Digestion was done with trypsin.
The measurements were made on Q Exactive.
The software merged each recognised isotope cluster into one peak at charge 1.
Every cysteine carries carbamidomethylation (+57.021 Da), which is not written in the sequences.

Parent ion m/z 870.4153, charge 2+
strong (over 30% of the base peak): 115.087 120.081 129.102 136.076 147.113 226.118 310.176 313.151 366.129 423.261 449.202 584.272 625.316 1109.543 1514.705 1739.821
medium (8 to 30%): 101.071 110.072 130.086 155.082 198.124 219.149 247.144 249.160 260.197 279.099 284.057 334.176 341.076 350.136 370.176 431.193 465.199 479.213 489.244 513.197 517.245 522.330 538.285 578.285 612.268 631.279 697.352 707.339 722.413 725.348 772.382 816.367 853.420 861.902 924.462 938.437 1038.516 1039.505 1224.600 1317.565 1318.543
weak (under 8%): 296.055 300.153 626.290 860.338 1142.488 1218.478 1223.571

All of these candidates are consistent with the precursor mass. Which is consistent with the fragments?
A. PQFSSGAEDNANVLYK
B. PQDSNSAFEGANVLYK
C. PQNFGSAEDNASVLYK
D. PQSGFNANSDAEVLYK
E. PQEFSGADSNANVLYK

D

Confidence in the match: 99%
Explained peaks: 101.071 [imm(Q)] | 120.081 [imm(F)] | 129.102 [y1-H2O] | 130.086 [y1-NH3] | 136.076 [imm(Y)] | 147.113 [y1] | 198.124 [a2] | 226.118 [b2] | 310.176 [y2] | 313.151 [b3] | 370.176 [b4] | 423.261 [y3] | 489.244 [a5] | 517.245 [b5] | 522.330 [y4] | 631.279 [b6] | 722.413 [y6] | 816.367 [b8] | 861.902 [precursor-NH3^2] | 924.462 [y8] | 1038.516 [y9] | 1109.543 [y10] | 1223.571 [y11] | 1317.565 [b13] | 1514.705 [y14] | 1739.821 [precursor]